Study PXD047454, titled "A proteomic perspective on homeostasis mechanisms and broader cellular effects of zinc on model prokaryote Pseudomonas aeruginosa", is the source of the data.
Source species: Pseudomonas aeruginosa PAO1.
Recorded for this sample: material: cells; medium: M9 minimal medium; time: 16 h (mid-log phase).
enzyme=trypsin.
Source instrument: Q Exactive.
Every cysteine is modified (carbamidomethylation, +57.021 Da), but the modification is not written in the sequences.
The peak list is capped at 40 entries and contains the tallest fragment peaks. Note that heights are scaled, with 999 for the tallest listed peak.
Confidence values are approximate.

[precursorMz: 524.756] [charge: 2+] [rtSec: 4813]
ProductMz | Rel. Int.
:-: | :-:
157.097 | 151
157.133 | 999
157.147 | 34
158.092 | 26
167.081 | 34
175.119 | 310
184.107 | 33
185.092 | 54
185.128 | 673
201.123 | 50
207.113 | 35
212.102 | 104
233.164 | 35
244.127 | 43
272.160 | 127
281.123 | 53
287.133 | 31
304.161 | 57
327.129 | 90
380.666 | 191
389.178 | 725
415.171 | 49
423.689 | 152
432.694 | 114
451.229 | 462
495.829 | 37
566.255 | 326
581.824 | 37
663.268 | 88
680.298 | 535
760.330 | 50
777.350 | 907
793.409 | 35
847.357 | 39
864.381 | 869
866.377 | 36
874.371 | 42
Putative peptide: ALSPNDFER, very high
Modifications: none
Theoretical neutral mass: 1047.4985 Da
Matched intensity: 94%
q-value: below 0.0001
Protein: ATP-dependent protease ATPase subunit HslU (hslU, Q9HUC5)
Location: 334-342
Organism: Pseudomonas aeruginosa
Observed mass: 1047.497 Da
Order not shown by the fragments: A1-L2
Matched peaks:
157.10: SP-CO internal
157.13: a2
158.09: y1-NH3
167.08: SP-H2O internal
175.12: y1
184.11: PN-CO internal
185.09: SP internal
185.13: b2
201.12: LS internal
212.10: PN internal
272.16: b3
287.13: y2-NH3
304.16: y2
327.13: PND internal
380.67: y6-NH3^2+
389.18: y6^2+
423.69: y7-H2O^2+
432.69: y7^2+
451.23: y3
566.26: y4
663.27: y5-NH3
680.30: y5
760.33: y6-NH3
777.35: y6
847.36: y7-NH3
864.38: y7